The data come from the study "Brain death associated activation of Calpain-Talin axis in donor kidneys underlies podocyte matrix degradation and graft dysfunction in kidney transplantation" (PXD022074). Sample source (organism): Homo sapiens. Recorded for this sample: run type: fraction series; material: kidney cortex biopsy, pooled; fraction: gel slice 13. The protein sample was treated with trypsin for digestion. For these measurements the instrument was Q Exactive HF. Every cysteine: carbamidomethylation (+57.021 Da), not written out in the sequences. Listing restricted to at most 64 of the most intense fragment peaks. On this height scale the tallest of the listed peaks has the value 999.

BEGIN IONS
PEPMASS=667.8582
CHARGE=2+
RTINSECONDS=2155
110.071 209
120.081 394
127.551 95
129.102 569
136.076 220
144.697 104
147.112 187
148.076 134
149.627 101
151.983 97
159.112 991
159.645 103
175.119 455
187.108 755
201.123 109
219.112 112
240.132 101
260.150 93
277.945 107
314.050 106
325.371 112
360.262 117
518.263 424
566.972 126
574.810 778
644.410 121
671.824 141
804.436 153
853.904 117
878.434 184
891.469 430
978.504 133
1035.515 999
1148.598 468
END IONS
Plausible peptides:
1) SVIGSSCLIKDR (99%)
Modifications: only the fixed ones | Mass error: -0.4 ppm | Intensity explained: 61% | Species: Homo sapiens | Measured neutral mass: 1333.702 Da | Order taken from the database: S1-V2, L8-D11
Annotation: y(9) at 1035.515, a(2) at 159.112, y(10)(2+) at 574.810, b(2) at 187.108, y(10) at 1148.598, y(1) at 175.119, y(7) at 891.469, y(9)(2+) at 518.263, y(6) at 804.436, y(8) at 978.504, y(5) at 644.410